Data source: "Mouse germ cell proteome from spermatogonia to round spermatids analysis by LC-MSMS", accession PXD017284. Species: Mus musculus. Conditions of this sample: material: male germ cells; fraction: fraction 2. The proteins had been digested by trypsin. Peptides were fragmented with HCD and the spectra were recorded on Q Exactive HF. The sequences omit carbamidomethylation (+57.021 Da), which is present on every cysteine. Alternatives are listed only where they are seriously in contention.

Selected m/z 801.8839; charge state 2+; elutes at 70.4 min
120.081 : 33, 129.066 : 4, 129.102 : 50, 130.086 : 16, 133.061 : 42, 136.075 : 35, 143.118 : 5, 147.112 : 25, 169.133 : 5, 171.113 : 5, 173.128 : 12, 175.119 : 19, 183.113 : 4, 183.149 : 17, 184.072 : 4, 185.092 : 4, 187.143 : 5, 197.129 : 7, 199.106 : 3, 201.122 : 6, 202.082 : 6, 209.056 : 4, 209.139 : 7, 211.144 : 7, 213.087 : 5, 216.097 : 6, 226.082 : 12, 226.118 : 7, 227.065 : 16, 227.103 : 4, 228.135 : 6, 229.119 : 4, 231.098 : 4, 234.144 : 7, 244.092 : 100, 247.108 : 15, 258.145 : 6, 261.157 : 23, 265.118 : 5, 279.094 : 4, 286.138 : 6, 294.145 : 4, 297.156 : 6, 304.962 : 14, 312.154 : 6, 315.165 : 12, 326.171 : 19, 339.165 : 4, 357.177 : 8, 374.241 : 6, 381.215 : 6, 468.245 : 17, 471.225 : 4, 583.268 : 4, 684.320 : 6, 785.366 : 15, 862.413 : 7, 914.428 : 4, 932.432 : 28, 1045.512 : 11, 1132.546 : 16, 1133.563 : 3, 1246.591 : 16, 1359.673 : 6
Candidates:
#1 DQINSIFTTDSFSK (high)
Modified residues: none | Precursor error: -2.5 ppm | Explained intensity: 63% | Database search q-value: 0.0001 | From protein: Ankyrin repeat domain-containing protein 31 (Ankrd31, A0A140LI88) | Protein positions: 419-432 | Measured neutral mass: 1601.753 Da
Assignments: 244.092: b2+; 129.102: y1-H2O+; 120.081: immonium F; 932.432: y8+; 147.112: y1+; 261.157: internal-IF; 468.245: y4+; 1246.591: y11+; 227.065: b2-NH3+; 1132.546: y10+; 130.086: y1-NH3+; 785.366: y7+; 315.165: internal-INS; 173.128: internal-SI-CO; 226.082: b2-H2O+; 1045.512: y9+; 357.177: b3+; 234.144: y2+; 216.097: a2+; 1359.673: y12+; 297.156: internal-INS-H2O; 228.135: internal-IN; 201.122: internal-SI; 381.215: y3+; 202.082: internal-NS; 684.320: y6+; 339.165: b3-H2O+; 583.268: y5+; 184.072: internal-NS-H2O; 914.428: y8-H2O+; 183.113: internal-SI-H2O; 471.225: b4+